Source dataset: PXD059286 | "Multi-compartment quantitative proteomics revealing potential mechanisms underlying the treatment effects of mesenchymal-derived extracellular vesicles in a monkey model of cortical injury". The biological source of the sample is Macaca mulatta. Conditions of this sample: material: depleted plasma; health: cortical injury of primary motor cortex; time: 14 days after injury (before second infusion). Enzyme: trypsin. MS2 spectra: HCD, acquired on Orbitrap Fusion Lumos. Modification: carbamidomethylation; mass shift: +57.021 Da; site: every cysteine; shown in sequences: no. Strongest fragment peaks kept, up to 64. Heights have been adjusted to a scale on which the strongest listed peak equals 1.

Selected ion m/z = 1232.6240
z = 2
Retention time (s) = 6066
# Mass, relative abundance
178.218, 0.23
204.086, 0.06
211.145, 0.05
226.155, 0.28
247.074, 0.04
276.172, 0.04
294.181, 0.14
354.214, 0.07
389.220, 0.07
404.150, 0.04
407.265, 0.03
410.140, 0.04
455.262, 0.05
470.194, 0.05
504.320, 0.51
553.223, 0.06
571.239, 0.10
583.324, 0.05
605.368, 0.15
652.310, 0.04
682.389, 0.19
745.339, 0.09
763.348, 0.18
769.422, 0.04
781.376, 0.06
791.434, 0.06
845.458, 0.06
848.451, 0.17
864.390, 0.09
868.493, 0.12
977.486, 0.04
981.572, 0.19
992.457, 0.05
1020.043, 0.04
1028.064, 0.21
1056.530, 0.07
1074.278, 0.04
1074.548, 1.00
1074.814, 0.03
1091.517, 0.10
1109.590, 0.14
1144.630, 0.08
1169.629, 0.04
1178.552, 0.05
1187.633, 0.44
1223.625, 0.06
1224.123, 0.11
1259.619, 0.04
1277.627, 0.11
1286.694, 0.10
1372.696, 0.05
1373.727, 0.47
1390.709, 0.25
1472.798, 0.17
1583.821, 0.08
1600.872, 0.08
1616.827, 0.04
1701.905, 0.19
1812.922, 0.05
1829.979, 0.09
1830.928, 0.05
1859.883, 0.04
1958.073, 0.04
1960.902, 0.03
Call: MDYPKQTQVSVLPEGGETPLFK (99%)
Modified residues: none
Molecular formula: C111H174N26O35S
Intensity explained: 84%
Backbone bonds with an ion: 18 of 21
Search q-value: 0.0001
Neutral mass: 2463.233 Da
Annotated peaks: y2 +FK at 294.181; y3 +L at 407.265; y4 +P at 504.320; y5 +T at 605.368; y7 +GE at 791.434; y8 +G at 848.451; y9 +E at 977.486; y10 +P at 1074.548; y11 +L at 1187.633; y12 +V at 1286.694; y13 +S at 1373.727; y14 +V at 1472.798; y15 +Q at 1600.872; y16 +T at 1701.905; y17 +Q at 1829.979; y18 +K at 1958.073; y19++ +P at 1028.064; y20++ +Y at 1109.590; b2 +MD at 247.074; b3 +Y at 410.140; b6 +PKQ at 763.348; b7 +T at 864.390; b8 +Q at 992.457; b9 +V at 1091.517; b10 +S at 1178.552; b11 +V at 1277.627; b12 +L at 1390.709; b14 +PE at 1616.827; b17 +GGE at 1859.883; b18 +T at 1960.902; y2-H2O at 276.172; y10-H2O at 1056.530; y11-H2O at 1169.629; y15-NH3 at 1583.821; y17-NH3 at 1812.922; b6-H2O at 745.339; b11-H2O at 1259.619; b12-H2O at 1372.696; prec-H2O++ at 1223.625; prec-NH3++ at 1224.123; int. LP at 211.145; int. PK at 226.155; int. PKQ at 354.214; int. YPK at 389.220; int. PKQT at 455.262; int. PEGGET at 571.239; int. PKQTQ at 583.324; int. PKQTQV at 682.389